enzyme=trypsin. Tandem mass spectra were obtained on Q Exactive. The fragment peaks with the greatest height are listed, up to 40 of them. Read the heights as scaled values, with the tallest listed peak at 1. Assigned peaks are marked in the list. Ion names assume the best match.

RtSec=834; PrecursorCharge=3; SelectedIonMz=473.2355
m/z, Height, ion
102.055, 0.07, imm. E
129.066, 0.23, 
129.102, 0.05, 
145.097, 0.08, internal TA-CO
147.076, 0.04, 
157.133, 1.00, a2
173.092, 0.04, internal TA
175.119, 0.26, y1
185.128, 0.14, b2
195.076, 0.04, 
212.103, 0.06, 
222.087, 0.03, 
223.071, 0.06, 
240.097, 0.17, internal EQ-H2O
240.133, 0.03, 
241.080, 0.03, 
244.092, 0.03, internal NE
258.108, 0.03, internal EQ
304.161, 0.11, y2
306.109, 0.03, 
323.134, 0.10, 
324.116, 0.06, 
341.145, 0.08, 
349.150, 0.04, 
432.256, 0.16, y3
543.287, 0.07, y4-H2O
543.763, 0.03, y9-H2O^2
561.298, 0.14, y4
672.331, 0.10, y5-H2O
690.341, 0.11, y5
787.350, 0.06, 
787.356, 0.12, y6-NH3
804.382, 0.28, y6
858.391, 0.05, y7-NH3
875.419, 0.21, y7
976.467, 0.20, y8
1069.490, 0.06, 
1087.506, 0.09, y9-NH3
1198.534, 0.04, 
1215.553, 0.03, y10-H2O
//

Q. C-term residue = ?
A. The residue is arginine (R).

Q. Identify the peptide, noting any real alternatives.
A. AIEQTANEEKER
Est. probability: 0.99

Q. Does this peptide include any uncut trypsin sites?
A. The number of missed sites is 1: after K10.